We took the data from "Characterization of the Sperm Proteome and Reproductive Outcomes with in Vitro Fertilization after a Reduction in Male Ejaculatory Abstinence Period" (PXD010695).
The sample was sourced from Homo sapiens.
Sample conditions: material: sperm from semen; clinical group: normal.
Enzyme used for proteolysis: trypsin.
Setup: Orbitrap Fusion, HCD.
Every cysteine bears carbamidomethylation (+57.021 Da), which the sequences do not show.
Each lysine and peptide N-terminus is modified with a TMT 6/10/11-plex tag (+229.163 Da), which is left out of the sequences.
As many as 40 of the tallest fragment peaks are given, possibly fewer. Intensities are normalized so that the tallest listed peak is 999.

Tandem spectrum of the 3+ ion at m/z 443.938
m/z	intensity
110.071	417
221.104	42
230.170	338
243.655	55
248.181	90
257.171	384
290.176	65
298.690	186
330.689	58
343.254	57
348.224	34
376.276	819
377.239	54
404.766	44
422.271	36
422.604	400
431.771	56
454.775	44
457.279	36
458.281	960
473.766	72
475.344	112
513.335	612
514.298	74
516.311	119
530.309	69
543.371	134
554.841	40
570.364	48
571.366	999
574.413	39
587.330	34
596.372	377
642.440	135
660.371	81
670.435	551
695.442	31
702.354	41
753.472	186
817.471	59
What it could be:
1) LDIVM(+15.99)HK 0.99
Modifications: oxidation on M5; Formula: C54[13C]8H106N12[15N]2O15S; Order taken from the database: none
Assigned peaks:
110.07: H immonium
230.17: cleaved tag
257.17: y2^2+
298.69: y3-CH4SO^2+
330.69: y3^2+
343.25: b1
376.28: y1
422.60: precursor-CH4SO^3+
458.28: b2
513.34: y2
543.37: a3
571.37: b3
596.37: y3-CH4SO
642.44: a4
660.37: y3
670.44: b4
695.44: y4-CH4SO
753.47: b5-CH4SO
817.47: b5